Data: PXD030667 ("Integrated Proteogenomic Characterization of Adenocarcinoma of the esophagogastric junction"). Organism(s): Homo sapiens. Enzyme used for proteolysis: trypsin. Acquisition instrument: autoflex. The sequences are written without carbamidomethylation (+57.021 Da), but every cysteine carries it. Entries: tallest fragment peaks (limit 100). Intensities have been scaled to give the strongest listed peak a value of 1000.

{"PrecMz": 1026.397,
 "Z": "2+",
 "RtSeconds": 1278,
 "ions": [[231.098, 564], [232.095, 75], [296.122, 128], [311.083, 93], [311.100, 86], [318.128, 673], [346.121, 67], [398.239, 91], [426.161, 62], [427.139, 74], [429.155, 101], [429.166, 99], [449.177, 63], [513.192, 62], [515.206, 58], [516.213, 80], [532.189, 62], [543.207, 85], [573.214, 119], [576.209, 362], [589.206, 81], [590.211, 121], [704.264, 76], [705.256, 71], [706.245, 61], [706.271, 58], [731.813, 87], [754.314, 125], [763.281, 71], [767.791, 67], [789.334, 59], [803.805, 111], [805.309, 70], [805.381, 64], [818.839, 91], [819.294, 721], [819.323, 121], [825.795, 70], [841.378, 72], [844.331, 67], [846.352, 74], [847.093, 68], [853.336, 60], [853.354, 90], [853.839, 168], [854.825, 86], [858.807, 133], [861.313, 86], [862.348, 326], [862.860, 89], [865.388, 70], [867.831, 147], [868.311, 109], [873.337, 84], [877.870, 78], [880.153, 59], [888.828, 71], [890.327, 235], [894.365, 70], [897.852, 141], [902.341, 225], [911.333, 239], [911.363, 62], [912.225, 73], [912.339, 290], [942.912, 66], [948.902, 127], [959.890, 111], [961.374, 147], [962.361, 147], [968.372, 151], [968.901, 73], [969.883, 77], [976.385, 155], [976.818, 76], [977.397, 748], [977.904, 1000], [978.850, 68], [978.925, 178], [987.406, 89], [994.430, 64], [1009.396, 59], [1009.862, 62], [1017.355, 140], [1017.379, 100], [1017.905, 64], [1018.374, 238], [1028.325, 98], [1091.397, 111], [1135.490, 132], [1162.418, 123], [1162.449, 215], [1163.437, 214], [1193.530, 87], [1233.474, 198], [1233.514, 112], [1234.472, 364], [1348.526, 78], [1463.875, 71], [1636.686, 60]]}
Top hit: S(+79.97)PEGPREEEAAGGEEESPD (confidence 99%)
PTMs: phosphorylation on S1 | Elemental formula: C78H119N22O41P | Theoretical neutral mass: 2050.7641 Da | Bonds covered: 10 of 18 | Protein's organism: Homo sapiens
Matched peaks: 231.098 is y(2), 296.122 is b(3)-H3PO4, 318.128 is y(3), 346.121 is int. EES, 429.166 is y(4)-H2O, 573.214 is b(10)-NH3^2, 576.209 is y(5), 704.264 is b(6), 705.256 is y(6), 754.314 is b(15)-H3PO4^2, 818.839 is b(16)-H3PO4^2, 819.294 is y(8), 858.807 is b(16)-H2O^2, 862.348 is b(17)-H3PO4^2, 867.831 is b(16)^2, 890.327 is y(9), 894.365 is y(17)^2, 902.341 is b(17)-H2O^2, 911.333 is b(17)^2, 961.374 is y(10), 962.361 is b(8), 977.397 is parent-H3PO4^2, 977.904 is parent-H3PO4^2 isotope, 1017.379 is parent-H2O^2, 1091.397 is b(9), 1135.490 is b(11)-H3PO4, 1162.449 is b(10), 1233.474 is b(11), 1348.526 is y(13), 1636.686 is b(16)-H3PO4